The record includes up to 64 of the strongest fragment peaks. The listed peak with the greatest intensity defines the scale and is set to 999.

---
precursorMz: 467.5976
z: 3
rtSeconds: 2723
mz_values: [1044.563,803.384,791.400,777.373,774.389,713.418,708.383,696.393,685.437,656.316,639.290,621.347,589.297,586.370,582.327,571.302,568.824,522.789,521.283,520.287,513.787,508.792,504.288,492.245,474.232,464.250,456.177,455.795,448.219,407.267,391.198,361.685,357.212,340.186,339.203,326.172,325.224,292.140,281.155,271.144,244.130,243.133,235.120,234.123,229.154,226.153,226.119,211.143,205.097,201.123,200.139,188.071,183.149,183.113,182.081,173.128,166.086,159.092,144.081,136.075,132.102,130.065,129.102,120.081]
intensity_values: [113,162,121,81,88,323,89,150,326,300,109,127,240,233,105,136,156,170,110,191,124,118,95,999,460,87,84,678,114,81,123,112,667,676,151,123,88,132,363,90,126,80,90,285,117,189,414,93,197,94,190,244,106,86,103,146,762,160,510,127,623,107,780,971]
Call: KFDTPVDKLPQL
Match confidence: secure, 99%
Not ruled out: nothing close
Modifications: none; Theoretical neutral mass: 1399.7711 Da; Matched intensity: 39%; Cleavages seen: 6 of 11; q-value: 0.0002; Protein: Transcription initiation factor IIB (GTF2B, Q00403); Location: 305-316
Assigned peaks:
- 120.08: immonium F
- 132.10: y1
- 243.13: y2-NH3
- 339.20: y3-H2O
- 340.19: y3-NH3
- 357.21: y3
- 391.20: b3
- 464.25: a4
- 474.23: b4-H2O
- 492.25: b4
- 513.79: b9-H2O^2
- 522.79: b9^2
- 589.30: b5
- 696.39: y6-NH3
- 713.42: y6
- 1044.56: b9

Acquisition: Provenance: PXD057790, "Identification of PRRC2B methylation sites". The sample under study is from Homo sapiens. Experimental condition: strain: HEK 293T; extract: chymotrypsin digest. Digestion of the proteins employed chymotrypsin. MS2 spectra: HCD, acquired on Q Exactive.